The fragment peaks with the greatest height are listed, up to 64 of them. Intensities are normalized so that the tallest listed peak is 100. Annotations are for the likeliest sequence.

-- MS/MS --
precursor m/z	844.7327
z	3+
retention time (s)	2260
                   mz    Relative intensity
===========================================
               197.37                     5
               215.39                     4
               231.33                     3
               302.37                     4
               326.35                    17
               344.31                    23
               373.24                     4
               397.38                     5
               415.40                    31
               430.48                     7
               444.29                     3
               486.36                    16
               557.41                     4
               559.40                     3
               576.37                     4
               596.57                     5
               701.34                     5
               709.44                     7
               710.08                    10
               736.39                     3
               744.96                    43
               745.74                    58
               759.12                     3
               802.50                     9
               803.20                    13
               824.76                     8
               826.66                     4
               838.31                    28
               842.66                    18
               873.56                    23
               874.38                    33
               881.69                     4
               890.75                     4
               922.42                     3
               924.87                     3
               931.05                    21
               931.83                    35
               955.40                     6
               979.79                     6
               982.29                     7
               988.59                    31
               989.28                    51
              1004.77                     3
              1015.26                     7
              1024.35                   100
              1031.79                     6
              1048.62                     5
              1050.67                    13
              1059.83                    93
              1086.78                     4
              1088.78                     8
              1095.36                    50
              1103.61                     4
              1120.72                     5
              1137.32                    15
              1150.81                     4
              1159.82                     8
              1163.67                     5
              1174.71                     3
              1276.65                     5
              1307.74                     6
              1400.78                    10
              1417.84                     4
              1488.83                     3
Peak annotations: b2+ (215.39) | b3-H2O+ (326.35) | b3+ (344.31) | b4-H2O+ (397.38) | b4+ (415.40) | y3+ (430.48) | b5+ (486.36) | b6+ (557.41) | y10++ (596.57) | y12++ (709.44) | y13++ (744.96) | y14++ (802.50) | y7-H2O+ (824.76) | y15++ (838.31) | y7+ (842.66) | y16++ (873.56) | b18++ (881.69) | y17++ (931.05) | y18++ (988.59) | y19-H2O++ (1015.26) | y19++ (1024.35) | y20-H2O++ (1050.67) | y20++ (1059.83) | y21++ (1095.36) | y9+ (1120.72) | y22-H2O++ (1150.81) | y22++ (1159.82) | y10-NH3+ (1174.71) | y12-NH3+ (1400.78) | y12+ (1417.84) | y13+ (1488.83)
First choice: (+42.01)-ATEAAADDAADAPEAYDALLDRVR
Match confidence: almost certain
Other contenders: none in contention
Modified residues: acetylation on the N-terminus
Elemental formula: C106H166N30O42
Share of listed intensity explained: 64%
Observed mass: 2531.176 Da

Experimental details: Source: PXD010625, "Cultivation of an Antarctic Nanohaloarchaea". Conditions of this sample: run type: fraction series; organism: Candidatus Nanohaloarchaeum antarcticus with Halorubrum lacusprofundi (enrichment co-culture); material: cells (whole cell protein extract); extract: SDS-PAGE gel slice, in-gel trypsin digest; fraction: gel slice 52-95 kDa. Proteins were digested with trypsin. Instrument for these spectra: Orbitrap Fusion Lumos. Fragment tolerance: 0.5 m/z.